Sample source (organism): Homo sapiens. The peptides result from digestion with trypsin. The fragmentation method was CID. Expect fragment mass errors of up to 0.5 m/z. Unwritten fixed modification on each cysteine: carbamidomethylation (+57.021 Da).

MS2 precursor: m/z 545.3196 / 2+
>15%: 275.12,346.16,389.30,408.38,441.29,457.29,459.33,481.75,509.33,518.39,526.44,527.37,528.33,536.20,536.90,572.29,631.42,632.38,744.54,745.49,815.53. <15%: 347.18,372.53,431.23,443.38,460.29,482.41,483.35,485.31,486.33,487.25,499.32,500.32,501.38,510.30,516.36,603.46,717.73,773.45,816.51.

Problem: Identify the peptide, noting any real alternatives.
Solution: [+27.9949]-VFAILENKK
Posterior probability: 90%

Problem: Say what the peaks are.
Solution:
631.42  y5
346.16  b3
744.54  y6
275.12  b2 or y2
459.33  b4
518.39  y4
536.20  prec-H2O^2
632.38  y5 M+1
815.53  y7 or b7
745.49  y6 M+1
408.38  y7^2
389.30  y3
441.29  b4-H2O
572.29  b5
460.29  b4 M+1

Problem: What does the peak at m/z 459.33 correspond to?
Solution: m/z 459.33 is labelled b4, which refers to the first 4 residues (VFAI), charge 1+.

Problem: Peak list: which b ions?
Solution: b3, b4 and b5.